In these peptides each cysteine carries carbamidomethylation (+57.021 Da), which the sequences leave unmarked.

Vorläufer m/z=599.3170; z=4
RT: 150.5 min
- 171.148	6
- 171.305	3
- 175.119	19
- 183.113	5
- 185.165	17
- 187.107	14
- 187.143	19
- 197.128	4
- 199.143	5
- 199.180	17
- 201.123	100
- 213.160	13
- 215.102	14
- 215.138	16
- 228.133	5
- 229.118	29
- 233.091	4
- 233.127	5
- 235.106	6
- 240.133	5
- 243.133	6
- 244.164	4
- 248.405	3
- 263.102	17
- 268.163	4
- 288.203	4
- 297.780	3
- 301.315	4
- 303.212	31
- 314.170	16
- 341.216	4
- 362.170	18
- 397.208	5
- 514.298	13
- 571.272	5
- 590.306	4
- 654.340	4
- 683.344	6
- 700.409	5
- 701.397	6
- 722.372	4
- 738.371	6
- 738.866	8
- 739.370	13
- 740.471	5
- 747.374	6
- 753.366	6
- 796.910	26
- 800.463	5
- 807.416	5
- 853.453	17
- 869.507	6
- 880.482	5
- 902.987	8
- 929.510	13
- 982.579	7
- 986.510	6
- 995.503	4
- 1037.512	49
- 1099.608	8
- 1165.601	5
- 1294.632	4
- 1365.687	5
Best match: DLFDVVIVQAEKPNFFNDKR
Probability: 99%
Not ruled out: -
Mods: none
Formula: C110H168N28O32
Precursor error: +0.4 ppm
Bond coverage: 10 of 19
Fragment annotation: 175.119: y1 | 303.212: y2 | 1037.512: y8 | 1165.601: y9 | 1365.687: y11 | 683.344: y11^2 | 747.374: y12^2 | 796.910: y13^2 | 853.453: y14^2 | 902.987: y15^2 | 229.118: b2 | 738.371: y12-H2O^2 | 738.866: y12-NH3^2 | 201.123: a2 | 171.148: internal VV-CO | 185.165: internal VI-CO | 187.107: internal DV-CO | 199.143: internal VV | 213.160: internal VI | 215.102: internal DV | 228.133: internal VQ | 235.106: internal FD-CO | 263.102: internal FD | 314.170: internal DVV | 341.216: internal IVQ | 362.170: internal FDV | 739.370: y12-NH3^2+i

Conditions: The sample under study is from Mus musculus. Experimental condition: material: whole brain; genotype: microglia-specific Grb2 knockout (Cx3cr1-Cre Grb2 fl/fl); health: hydrocephalus. The protease used was trypsin. Instrument used: Q Exactive Plus. Fragmentation used: HCD.